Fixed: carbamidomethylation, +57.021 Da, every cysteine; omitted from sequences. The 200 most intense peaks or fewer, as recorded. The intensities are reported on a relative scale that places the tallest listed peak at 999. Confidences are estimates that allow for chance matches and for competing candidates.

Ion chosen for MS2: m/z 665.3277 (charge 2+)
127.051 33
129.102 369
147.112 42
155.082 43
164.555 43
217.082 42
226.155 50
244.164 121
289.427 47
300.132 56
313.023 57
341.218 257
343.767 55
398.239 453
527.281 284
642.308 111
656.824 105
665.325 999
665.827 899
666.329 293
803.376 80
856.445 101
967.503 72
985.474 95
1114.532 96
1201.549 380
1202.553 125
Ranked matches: {"KSEETLDEGPPK": "99%"}
Formula: C56H92N14O23 | Theoretical neutral mass: 1328.6460 Da | Precursor mass error: -3.9 ppm | Explained intensity: 91% | From protein: Peptidyl-prolyl cis-trans isomerase FKBP3 (FKBP3, Q00688) | Location: 99-110 | Species: Homo sapiens | Measured neutral mass: 1328.641 Da | Residues the ladder does not order: T5-L6
Peak identities: {"129.102": "y1-H2O", "147.112": "y1", "155.082": "internal GP", "217.082": "internal SE", "226.155": "y2-H2O", "244.164": "y2", "341.218": "y3", "398.239": "y4", "527.281": "y5", "642.308": "y6", "665.325": "precursor 2+", "665.827": "precursor 2+ isotope", "666.329": "precursor 2+ 2nd isotope", "803.376": "b7", "856.445": "y8", "985.474": "y9", "1114.532": "y10", "1201.549": "y11", "1202.553": "y11 isotope"}

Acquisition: organism=Homo sapiens. Spectra were acquired by HCD fragmentation.